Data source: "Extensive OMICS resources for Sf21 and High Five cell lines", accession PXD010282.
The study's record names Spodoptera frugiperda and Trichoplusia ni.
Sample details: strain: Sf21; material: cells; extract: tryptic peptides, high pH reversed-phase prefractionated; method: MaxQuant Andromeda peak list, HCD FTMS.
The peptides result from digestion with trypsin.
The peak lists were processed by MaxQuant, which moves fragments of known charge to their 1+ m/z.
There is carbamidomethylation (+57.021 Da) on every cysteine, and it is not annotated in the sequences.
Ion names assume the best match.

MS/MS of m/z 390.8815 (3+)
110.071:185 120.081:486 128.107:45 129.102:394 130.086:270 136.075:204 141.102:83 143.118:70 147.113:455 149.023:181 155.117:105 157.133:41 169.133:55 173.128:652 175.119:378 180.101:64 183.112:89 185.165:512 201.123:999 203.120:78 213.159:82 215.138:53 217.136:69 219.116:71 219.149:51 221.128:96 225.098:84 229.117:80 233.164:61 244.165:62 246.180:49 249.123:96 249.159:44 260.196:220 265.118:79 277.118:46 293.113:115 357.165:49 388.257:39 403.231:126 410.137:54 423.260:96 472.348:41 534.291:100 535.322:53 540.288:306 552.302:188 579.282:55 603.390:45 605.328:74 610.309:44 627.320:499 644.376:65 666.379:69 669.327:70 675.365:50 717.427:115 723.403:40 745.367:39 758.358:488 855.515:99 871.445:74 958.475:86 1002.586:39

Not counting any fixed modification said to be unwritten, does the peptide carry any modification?
No modification to report.

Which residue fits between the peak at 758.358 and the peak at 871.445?
The match is leucine or isoleucine (L/I): gap 113.087, residue mass 113.084.

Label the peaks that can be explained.
m/z 110.071: imm H
m/z 175.119: y1
m/z 185.165: a2
m/z 213.159: b2
m/z 403.231: y3
m/z 540.288: y4
m/z 627.320: y5
m/z 758.358: y6
m/z 871.445: y7
m/z 958.475: y8

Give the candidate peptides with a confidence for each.
LVSLMSHIDR, confident, 99%

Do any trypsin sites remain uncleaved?
No site was missed.

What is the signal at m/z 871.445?
m/z 871.445 is identified as y7, representing the last 7 residues (LMSHIDR), charge 1+.

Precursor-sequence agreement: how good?
The calculated m/z comes out at 390.8815, for an error of 0.0 ppm.

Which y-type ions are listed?
y1, y3, y4, y5, y6, y7 and y8.